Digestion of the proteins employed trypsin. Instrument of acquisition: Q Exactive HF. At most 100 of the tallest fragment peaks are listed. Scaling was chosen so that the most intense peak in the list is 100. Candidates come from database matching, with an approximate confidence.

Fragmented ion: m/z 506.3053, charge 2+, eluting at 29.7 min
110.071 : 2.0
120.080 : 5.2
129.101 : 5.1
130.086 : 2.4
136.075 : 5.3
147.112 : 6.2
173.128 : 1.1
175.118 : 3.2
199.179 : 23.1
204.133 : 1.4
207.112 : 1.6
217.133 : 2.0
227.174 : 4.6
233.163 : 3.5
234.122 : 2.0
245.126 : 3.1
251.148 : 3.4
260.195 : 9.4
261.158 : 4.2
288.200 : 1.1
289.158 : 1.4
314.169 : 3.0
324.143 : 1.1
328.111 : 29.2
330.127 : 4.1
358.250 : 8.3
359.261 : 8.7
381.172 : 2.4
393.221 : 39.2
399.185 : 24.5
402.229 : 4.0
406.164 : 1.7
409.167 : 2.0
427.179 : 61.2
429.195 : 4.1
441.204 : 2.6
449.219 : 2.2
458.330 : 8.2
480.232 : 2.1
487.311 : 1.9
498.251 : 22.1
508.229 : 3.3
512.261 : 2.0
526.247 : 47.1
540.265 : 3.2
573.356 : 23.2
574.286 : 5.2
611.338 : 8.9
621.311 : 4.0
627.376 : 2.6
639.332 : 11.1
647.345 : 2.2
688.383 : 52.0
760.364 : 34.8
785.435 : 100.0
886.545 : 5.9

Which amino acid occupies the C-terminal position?
Residue: lysine (K).

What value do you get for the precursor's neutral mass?
Using (m/z − 1.00728) × 2, the mass is 1010.596 Da.

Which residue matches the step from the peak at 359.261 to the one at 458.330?
Spacing 99.069 -> valine (V), residue mass 99.068.

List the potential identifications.
1) LLPDDVVLK - very strong, 99%

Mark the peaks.
m/z 147.11: y1+
m/z 260.20: y2+
m/z 359.26: y3+
m/z 458.33: y4+
m/z 573.36: y5+
m/z 688.38: y6+
m/z 785.44: y7+
m/z 393.22: y7++
m/z 227.17: b2+
m/z 129.10: y1-H2O+
m/z 130.09: y1-NH3+
m/z 199.18: a2+
m/z 314.17: DVV internal
m/z 328.11: PDD internal
m/z 330.13: DDV internal
m/z 427.18: PDDV internal
m/z 429.20: DDVV internal
m/z 526.25: PDDVV internal
m/z 639.33: PDDVVL internal

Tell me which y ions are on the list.
y1, y2, y3, y4, y5, y6 and y7.